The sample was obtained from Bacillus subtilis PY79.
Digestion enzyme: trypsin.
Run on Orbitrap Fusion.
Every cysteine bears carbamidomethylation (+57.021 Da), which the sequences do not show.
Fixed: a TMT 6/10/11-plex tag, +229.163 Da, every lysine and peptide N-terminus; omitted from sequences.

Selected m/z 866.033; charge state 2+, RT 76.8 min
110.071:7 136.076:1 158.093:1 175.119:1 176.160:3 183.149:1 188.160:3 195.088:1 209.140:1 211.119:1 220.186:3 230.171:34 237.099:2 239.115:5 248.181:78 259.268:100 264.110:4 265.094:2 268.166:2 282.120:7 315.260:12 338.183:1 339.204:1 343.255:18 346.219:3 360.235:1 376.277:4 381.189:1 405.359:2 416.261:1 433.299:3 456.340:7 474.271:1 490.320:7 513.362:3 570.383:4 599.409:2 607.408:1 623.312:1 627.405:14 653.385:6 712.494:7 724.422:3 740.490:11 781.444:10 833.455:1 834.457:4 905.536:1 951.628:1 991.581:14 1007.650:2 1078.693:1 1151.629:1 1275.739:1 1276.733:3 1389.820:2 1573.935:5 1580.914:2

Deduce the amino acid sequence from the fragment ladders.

With a charge of 2+, the precursor at m/z 866.033 amounts to 1730.051 Da as a neutral molecule.

y series, C-terminal end first, starting from the mass of water plus a proton (19.018):
y1 376.277: +357.259 = K(+229.16)
y2 433.299: +57.022 = G
y3 490.320: +57.021 = G
y4 653.385: +163.065 = Y
y5 724.422: +71.037 = A
y6 781.444: +57.022 = G
y8 991.581: +210.137 = maybe L/I + P; order not shown
y? 1275.739: +284.158 = maybe Q + R; order not shown
Delta mass, final y ion to intact peptide (MH+): 455.32 = tentatively L/I + L/I, after taking off the terminal +229.16

b series | from N-terminus | start H+ (1.007):
b1 343.255: +342.248 = L/I with the terminal +229.16
b2 456.340: +113.085 = L/I
b3 513.362: +57.022 = G
b4 570.383: +57.021 = G
b5 627.405: +57.022 = G
b6 740.490: +113.085 = L/I
b? 1007.650: +267.160 = an unassigned stretch
b? 1078.693: +71.043 = A

Together the steps give LLGGGL<gap 210.137>GAYGGK, with each open stretch written as its mass. Leu and Ile weigh the same, so both are written L.

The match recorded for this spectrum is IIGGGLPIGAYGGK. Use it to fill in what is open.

210.137 = PI (calculated 210.137)
The whole peptide comes to 1730.050 Da, against 1730.051 measured.

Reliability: 99%
Matched peaks: {"y(1)": 376.277, "y(2)": 433.299, "y(3)": 490.320, "y(4)": 653.385, "y(5)": 724.422, "y(6)": 781.444, "y(8)": 991.581, "y(12)": 1275.739, "b(1)": 343.255, "b(2)": 456.340, "b(3)": 513.362, "b(4)": 570.383, "b(5)": 627.405, "b(6)": 740.490, "b(9)": 1007.650, "b(10)": 1078.693, "a(1)": 315.260, "a(5)": 599.409, "a(6)": 712.494, "int. GLP": 268.166, "int. PIGA": 339.204, "immonium Y": 136.076, "tag ion": 230.171}